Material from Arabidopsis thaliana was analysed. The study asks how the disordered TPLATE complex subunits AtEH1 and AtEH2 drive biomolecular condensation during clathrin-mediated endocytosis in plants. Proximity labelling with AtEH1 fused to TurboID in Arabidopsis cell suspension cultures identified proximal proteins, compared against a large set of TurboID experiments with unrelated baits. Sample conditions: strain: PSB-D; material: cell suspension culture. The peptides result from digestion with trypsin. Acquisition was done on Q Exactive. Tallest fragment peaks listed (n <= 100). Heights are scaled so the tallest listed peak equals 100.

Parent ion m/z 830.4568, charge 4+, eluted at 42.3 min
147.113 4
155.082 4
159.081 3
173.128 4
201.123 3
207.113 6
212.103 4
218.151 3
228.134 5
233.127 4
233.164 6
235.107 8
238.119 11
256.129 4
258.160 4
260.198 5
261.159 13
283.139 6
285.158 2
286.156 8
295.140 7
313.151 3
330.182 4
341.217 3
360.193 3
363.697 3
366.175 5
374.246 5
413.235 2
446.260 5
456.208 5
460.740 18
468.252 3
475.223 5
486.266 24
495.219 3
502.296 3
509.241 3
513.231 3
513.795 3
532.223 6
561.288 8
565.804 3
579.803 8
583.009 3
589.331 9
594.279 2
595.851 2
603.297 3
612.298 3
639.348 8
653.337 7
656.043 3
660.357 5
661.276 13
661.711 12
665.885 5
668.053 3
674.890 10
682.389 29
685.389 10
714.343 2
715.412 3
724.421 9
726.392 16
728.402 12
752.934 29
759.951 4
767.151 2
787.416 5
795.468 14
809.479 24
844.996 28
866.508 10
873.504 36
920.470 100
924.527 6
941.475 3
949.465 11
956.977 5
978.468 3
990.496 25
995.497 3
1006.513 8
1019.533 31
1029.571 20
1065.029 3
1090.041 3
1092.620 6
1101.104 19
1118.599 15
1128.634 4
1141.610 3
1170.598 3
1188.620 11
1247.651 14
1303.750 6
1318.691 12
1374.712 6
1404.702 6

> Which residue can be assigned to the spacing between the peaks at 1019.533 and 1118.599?
Gap: 99.066 | Match: valine (V) | Residue mass: 99.068

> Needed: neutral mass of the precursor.
Result 3317.798 Da; calc: (m/z − 1.00728) × 4.

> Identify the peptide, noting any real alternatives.
LFIVHAKPNAVSAVGLAGPGTAEVVPYVDADLK
Chance of being right: 99%

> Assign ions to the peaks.
147.113,y1
155.082,GP internal
212.103,PN internal
228.134,AVG internal
233.164,a2
238.119,PGT-H2O internal
256.129,PGT internal
260.198,y2
261.159,b2
283.139,PNA internal
285.158,NAV internal
313.151,GPGT internal
341.217,AVGL internal
360.193,VPY internal
374.246,b3
446.260,y4
456.208,PGTAE internal
460.740,y8++
502.296,b15+++
561.288,y5
595.851,b11++
660.357,y6
665.885,b13-H2O++
674.890,b13++
715.412,b14-H2O++
724.421,b14++
752.934,b15++
787.416,y15++
809.479,b16++
844.996,b17++
873.504,b18++
920.470,y8
1019.533,y9
1101.104,b23++
1118.599,y10
1141.610,y24-NH3++
1247.651,y11
1318.691,y12

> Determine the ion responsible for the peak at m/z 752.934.
The signal at m/z 752.934 corresponds to b15++, namely the first 15 residues (LFIVHAKPNAVSAVG), charge 2+.

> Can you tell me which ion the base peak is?
Identity of m/z 920.470: y8 - the last 8 residues (PYVDADLK), charge 1+.

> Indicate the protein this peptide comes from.
Adenine nucleotide alpha hydrolases-like superfamily protein (At2g47710, O82240), residues 43 to 75; it is shared, with other genes numbering 1.

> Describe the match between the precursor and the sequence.
Theoretical m/z = 830.4579, thus error = -1.3 ppm.